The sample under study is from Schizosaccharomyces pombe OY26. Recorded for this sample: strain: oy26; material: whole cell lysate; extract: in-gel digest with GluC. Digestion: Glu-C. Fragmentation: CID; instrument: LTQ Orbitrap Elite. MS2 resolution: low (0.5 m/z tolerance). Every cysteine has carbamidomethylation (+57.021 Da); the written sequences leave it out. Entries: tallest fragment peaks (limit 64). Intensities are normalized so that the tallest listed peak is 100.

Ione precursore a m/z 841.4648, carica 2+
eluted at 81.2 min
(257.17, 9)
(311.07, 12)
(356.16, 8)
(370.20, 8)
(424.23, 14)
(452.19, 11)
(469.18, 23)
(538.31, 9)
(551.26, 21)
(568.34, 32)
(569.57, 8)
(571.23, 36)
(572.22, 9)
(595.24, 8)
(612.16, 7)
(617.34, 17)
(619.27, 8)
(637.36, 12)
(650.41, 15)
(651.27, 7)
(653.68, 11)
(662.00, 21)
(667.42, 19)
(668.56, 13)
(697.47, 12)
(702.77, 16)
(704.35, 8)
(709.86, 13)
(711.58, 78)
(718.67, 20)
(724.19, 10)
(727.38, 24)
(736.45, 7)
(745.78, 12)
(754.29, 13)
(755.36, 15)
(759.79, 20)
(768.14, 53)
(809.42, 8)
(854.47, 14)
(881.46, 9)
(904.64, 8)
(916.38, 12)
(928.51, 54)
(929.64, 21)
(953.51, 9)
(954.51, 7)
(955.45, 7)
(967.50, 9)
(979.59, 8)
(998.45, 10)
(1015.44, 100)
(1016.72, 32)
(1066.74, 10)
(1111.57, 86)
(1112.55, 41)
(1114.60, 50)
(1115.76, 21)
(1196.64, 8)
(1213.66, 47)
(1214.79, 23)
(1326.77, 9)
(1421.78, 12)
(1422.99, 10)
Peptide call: VNAAIVVSSNRPNVLE
Estimated probability: 99%
Modified residues: none | Theoretical neutral mass: 1680.9159 Da | Mass error: -0.5 ppm | Share of listed intensity explained: 69% | Cleavages seen: 10 of 15 | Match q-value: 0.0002 | Protein's organism: Schizosaccharomyces pombe | Residues the ladder does not order: V1-A4, S9-N10, P12-N13
Assigned peaks: y9+ 1015.44 | b11+ 1111.57 | b14++ 711.58 | y8+ 928.51 | b15++ 768.14 | y10+ 1114.60 | y11+ 1213.66 | b11+ M+1 1112.55 | y5+ 571.23 | b6+ 568.34 | y6+ 727.38 | y11+ M+1 1214.79 | b5+ 469.18 | b13++ 662.00 | b6-NH3+ 551.26 | y8+ M+1 929.64 | y10+ M+1 1115.76 | b7+ 667.42 | b7-NH3+ 650.41 | b8+ 754.29 | b14+ 1421.78 | b5-NH3+ 452.19 | y9-NH3+ 998.45 | y5+ M+1 572.22 | y12+ 1326.77 | a3+ 257.17 | y11-NH3+ 1196.64 | b4+ 356.16 | b10+ 955.45 | b7-NH3+ M+1 651.27 | b8-H2O+ 736.45